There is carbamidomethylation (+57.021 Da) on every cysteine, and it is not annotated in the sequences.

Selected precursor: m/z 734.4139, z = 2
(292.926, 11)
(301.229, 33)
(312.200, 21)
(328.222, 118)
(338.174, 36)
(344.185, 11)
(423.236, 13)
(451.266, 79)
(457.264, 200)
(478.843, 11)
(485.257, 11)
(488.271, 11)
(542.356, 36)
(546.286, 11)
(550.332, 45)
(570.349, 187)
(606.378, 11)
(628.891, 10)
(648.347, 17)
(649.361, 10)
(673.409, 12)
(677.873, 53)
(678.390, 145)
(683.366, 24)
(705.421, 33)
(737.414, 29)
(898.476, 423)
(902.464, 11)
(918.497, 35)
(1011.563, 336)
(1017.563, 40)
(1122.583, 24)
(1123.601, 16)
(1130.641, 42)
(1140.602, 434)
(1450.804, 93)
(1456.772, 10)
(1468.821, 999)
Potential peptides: {"LK[hydroxyisobutyryl]ELYGQVLYR": "90%"}
Modified residues: hydroxyisobutyrylation on K2; Elemental formula: C69H110N16O19; Precursor error: -0.0 ppm; Neutral mass: 1466.813 Da; Order taken from the database: Y5-G6, Y10-R11
Fragment annotation: b2 (328.222); y3 (451.266); b3 (457.264); a4 (542.356); y4 (550.332); b4 (570.349); y10++ (677.873); y5 (678.390); y7 (898.476); b7 (918.497); y8 (1011.563); b8 (1017.563); y9-H2O (1122.583); b9 (1130.641); y9 (1140.602)

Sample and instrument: Sample from Mus musculus. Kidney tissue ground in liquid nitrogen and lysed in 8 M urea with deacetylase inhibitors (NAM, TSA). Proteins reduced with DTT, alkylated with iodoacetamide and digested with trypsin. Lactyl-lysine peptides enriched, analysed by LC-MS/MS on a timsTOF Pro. Experimental condition: material: kidney. Proteins were cut into peptides with trypsin. Mass spectrometer: timsTOF Pro. Charge deconvolution was applied to those fragments whose charge was readable.